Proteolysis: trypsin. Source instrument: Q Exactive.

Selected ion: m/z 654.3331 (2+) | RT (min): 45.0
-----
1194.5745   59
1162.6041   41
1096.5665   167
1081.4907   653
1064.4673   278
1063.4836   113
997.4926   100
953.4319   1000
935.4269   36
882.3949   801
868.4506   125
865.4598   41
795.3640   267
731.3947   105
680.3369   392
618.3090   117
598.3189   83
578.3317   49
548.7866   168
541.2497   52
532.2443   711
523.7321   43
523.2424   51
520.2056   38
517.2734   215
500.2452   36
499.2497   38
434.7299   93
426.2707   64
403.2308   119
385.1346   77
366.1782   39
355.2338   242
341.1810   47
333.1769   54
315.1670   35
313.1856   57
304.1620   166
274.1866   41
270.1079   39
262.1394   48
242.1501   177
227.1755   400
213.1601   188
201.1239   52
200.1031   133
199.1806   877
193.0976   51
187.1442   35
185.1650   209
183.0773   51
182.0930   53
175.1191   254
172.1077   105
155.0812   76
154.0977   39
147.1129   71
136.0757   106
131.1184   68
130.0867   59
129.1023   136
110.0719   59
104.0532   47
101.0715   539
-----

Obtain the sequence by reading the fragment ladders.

At charge 2+, a precursor m/z of 654.3331 gives a neutral mass of 1306.652 Da.

y ions read from the C-terminal end; the starting point is water plus a proton (19.018):
y1 175.1191: +156.1013 = R
y2 304.1620: +129.0429 = E
y3 403.2308: +99.0688 = V
y4 517.2734: +114.0426 = N
y5 680.3369: +163.0635 = Y
y6 795.3640: +115.0271 = D
y7 882.3949: +87.0309 = S
y8 953.4319: +71.0370 = A
y9 1081.4907: +128.0588 = Q
y10 1194.5745: +113.0838 = L/I
Last y ion to MH+: 113.08 = L/I

b series, read from the N-terminus, starting from a proton (1.007):
b2 227.1755: +226.1682 = tentatively L/I + L/I
b3 355.2338: +128.0583 = Q
b4 426.2707: +71.0369 = A

Spectrum assigned to LLQASDYNVER (calc. 1306.652 Da). The steps do not tell L from I, so the letters chosen there are not shown by the ladders.

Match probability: 99%
Marked peaks:
* 175.1191 = y1
* 304.1620 = y2
* 403.2308 = y3
* 517.2734 = y4
* 680.3369 = y5
* 795.3640 = y6
* 882.3949 = y7
* 953.4319 = y8
* 1081.4907 = y9
* 541.2497 = y9^2+
* 1194.5745 = y10
* 227.1755 = b2
* 355.2338 = b3
* 426.2707 = b4
* 500.2452 = y4-NH3
* 935.4269 = y8-H2O
* 1063.4836 = y9-H2O
* 1064.4673 = y9-NH3
* 532.2443 = y9-H2O^2+
* 199.1806 = a2
* 172.1077 = QA-CO internal
* 200.1031 = QA internal
* 242.1501 = LQ internal
* 313.1856 = LQA internal
* 101.0715 = Imm-Q
* 136.0757 = Imm-Y
Probable second peptide in the scan: IVVEHLGVEADK, charge 2, m/z 654.86; its peaks: y1 147.1129, b2 213.1601, y2 262.1394, y3 333.1769, b5 578.3317, y6 618.3090, y7 731.3947, y8 868.4506, y9 997.4926, y10 1096.5665, b11 1162.6041